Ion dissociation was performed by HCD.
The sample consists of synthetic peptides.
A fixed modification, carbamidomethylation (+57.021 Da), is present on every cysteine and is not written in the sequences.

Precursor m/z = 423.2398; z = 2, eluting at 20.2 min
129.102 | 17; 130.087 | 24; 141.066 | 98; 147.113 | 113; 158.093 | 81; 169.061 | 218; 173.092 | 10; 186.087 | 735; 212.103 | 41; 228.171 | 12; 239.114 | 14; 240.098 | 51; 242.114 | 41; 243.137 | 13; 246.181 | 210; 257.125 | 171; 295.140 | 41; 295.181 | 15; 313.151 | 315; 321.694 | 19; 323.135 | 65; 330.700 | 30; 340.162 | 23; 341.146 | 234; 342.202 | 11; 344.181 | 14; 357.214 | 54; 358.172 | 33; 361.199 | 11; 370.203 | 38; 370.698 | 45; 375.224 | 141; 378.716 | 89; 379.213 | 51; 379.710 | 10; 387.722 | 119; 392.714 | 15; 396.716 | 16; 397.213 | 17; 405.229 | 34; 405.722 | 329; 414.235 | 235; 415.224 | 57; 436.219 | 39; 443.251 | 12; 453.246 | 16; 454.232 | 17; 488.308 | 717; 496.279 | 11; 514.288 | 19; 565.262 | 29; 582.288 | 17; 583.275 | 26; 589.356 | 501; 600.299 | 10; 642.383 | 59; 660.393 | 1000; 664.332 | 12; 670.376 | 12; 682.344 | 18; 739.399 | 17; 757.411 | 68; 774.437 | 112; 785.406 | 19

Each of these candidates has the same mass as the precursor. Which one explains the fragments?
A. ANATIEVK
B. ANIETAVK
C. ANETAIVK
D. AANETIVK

A fits best. Matched ions (b and y): 14 for A, 8 for B, 8 for C and 8 for D.

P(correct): 0.99
Fragment assignments: y(1)-H2O+ = 129.10, y(1)-NH3+ = 130.09, y(1)+ = 147.11, a(2)+ = 158.09, b(2)-NH3+ = 169.06, int. AT = 173.09, b(2)+ = 186.09, y(2)-H2O+ = 228.17, b(3)-H2O+ = 239.11, b(3)-NH3+ = 240.10, y(2)+ = 246.18, b(3)+ = 257.13, y(5)++ = 295.18, y(6)-H2O++ = 321.69, y(6)++ = 330.70, b(4)-H2O+ = 340.16, b(4)-NH3+ = 341.15, int. IEV = 342.20, int. TIE = 344.18, y(3)-H2O+ = 357.21, b(4)+ = 358.17, y(3)+ = 375.22, y(7)-H2O++ = 378.72, y(7)++ = 387.72, prec-H2O++ = 414.24, int. TIEV = 443.25, b(5)-H2O+ = 453.25, b(5)-NH3+ = 454.23, y(4)+ = 488.31, b(6)-H2O+ = 582.29, b(6)-NH3+ = 583.28, y(5)+ = 589.36, b(6)+ = 600.30, y(6)-H2O+ = 642.38, y(6)+ = 660.39, b(7)-NH3+ = 682.34, y(7)-NH3+ = 757.41, y(7)+ = 774.44